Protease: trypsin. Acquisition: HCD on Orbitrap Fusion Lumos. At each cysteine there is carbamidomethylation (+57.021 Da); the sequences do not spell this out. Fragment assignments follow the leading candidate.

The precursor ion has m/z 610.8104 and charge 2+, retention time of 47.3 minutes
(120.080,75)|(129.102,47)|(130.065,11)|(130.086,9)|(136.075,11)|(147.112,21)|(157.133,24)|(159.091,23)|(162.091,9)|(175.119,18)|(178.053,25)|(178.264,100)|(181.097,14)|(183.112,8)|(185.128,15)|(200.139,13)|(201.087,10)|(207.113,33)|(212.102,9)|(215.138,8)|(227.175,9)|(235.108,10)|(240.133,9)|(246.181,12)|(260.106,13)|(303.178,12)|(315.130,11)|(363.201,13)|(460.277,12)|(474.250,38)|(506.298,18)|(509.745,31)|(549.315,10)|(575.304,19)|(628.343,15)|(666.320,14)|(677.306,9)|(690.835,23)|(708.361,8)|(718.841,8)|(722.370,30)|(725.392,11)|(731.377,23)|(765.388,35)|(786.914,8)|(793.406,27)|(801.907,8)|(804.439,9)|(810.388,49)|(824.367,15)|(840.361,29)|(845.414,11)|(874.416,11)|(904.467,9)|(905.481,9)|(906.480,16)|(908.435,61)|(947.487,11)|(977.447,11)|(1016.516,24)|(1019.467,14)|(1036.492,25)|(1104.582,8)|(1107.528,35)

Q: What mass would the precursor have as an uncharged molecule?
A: 1219.606 Da, where the mass equals 2 times (m/z − 1.00728).

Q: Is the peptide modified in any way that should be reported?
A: No.

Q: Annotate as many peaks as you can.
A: 147.11 y1 +K, 246.18 y2 +V, 460.28 y4 +DV, 575.30 y5 +D, 722.37 y6 +F, 793.41 y7 +A, 908.44 y8 +D, 1036.49 y9 +Q, 1107.53 y10 +A, 185.13 b2 +IA, 129.10 y1-H2O, 130.09 y1-NH3, 1019.47 y9-NH3, 509.75 y9-H2O^2, 157.13 a2, 315.13 int(AQD), 120.08 F immonium

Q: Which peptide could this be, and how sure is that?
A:
* IAQDAFDDVVK (prob. 0.99)

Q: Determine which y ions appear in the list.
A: y1, y2, y4, y5, y6, y7, y8, y9 and y10.

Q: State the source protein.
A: Formin like 2 (FMNL2, A0A096NG87, Papio anubis), residues 954 to 964.

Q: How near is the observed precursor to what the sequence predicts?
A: Expected m/z 610.8115; deviation -1.8 ppm.